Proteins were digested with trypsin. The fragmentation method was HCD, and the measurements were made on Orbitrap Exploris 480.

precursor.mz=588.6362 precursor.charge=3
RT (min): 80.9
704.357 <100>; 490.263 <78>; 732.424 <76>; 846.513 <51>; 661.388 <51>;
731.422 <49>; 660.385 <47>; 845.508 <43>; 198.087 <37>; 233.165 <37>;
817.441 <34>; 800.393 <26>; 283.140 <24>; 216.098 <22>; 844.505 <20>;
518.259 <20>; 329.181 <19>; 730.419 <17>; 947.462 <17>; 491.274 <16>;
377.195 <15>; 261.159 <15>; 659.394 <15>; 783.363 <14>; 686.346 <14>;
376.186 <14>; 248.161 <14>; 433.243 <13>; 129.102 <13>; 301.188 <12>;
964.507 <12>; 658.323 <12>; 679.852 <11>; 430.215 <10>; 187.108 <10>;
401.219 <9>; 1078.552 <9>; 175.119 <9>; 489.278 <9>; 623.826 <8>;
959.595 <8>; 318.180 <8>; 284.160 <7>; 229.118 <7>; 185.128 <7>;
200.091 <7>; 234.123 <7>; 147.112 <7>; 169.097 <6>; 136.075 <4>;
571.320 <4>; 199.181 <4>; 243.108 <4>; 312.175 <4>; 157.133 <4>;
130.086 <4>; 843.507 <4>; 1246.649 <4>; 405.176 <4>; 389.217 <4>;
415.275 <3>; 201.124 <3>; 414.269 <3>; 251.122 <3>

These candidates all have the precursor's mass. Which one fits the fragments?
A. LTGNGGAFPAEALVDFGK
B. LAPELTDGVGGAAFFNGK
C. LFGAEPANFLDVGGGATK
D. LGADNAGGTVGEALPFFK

C, sequence LFGAEPANFLDVGGGATK. Matching b and y ions: 1 for A, 3 for B, 17 for C and 2 for D.

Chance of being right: 99%
Ions assigned:
129.102,y1-H2O
130.086,y1-NH3
147.112,y1
233.165,a2
243.108,internal GGGA
248.161,y2
261.159,b2
283.140,internal PAN
301.188,y3-H2O
318.180,b3
376.186,internal FLD
389.217,b4
405.176,internal FGAE
433.243,y5
490.263,y6
518.259,b5
571.320,y7-H2O
623.826,y13^2+
658.323,internal PANFLD
686.346,b7
704.357,y8
783.363,b8-NH3
800.393,b8
817.441,y9
947.462,b9
964.507,y10
1078.552,y11
1246.649,y13